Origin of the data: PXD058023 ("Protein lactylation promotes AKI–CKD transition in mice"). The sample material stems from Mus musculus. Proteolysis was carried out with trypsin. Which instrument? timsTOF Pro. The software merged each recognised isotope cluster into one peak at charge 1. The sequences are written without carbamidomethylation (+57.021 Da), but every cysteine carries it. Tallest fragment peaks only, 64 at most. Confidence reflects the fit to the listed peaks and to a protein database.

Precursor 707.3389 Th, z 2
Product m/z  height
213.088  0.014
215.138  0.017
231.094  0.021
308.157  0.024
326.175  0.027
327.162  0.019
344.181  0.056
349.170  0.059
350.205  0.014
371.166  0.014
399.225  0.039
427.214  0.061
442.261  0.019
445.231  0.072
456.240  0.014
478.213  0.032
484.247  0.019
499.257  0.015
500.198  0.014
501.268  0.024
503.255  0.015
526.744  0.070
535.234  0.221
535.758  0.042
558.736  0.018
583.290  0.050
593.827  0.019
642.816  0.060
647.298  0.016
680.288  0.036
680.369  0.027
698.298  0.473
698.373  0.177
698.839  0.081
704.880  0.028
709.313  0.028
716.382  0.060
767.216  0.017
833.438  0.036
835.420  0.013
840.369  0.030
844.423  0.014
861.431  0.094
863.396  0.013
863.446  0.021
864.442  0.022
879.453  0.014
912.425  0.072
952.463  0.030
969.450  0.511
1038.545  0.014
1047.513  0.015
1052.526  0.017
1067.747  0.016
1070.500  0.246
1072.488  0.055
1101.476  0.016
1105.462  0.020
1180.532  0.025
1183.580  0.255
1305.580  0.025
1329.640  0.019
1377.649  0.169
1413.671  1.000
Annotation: 349.170 -> y3, 478.213 -> y4, 535.234 -> y5, 698.298 -> y6, 912.425 -> y7, 969.450 -> y8, 1070.500 -> y9, 535.758 -> y9++, 1183.580 -> y10, 642.816 -> y11++, 231.094 -> b2, 344.181 -> b3, 445.231 -> b4, 716.382 -> b6, 879.453 -> b7, 1180.532 -> b10, 680.288 -> y6-H2O, 526.744 -> y9-H2O++, 583.290 -> y10-H2O++, 213.088 -> b2-H2O, 326.175 -> b3-H2O, 427.214 -> b4-H2O, 484.247 -> b5-H2O, 698.373 -> b6-H2O, 861.431 -> b7-H2O, 1047.513 -> b9-H2O, 1413.671 -> prec, 215.138 -> internal-TL
Candidates:
1. ETLTGK(+86.04)YGEDSK - 0.90
Modifications: hydroxyisobutyrylation on K6
Monoisotopic mass: 1412.6671 Da
Error: -2.7 ppm
Explained intensity: 80%
Protein's organism: Mus musculus
Measured neutral mass: 1412.663 Da
Stretches of unproven order: S11-K12